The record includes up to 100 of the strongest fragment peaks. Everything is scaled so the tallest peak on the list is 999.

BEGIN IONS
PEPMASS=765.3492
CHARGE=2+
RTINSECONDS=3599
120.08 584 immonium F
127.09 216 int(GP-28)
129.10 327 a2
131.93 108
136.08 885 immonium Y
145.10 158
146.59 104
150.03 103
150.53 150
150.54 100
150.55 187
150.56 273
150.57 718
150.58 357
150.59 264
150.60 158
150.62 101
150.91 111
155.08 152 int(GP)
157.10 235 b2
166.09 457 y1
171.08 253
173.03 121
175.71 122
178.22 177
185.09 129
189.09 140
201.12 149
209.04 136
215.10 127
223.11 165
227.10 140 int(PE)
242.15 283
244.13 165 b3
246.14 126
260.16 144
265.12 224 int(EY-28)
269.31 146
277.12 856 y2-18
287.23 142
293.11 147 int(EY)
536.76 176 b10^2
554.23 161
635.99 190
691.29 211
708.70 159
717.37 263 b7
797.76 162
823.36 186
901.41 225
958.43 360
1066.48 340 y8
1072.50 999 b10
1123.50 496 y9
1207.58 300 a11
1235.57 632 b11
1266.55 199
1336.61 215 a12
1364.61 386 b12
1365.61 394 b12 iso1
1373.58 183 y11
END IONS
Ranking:
- VGSYGPRPEEYEF 0.99
Chemical formula: C70H96N16O23 | Monoisotopic mass: 1528.6834 Da | Intensity explained: 55% | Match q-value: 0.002 | Protein: Rho GDP-dissociation inhibitor 2 (ARHGDIB, P52566) | Protein positions: 143-155 | Species: Homo sapiens | Stretches of unproven order: V1-G2, P6-R7, P8-E10

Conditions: The sample was obtained from Homo sapiens. Sample details: extract: HLA-I bound peptides (immunoprecipitation). Take into account that no protease digestion was applied to these peptides. Instrument: Orbitrap Fusion Lumos, HCD.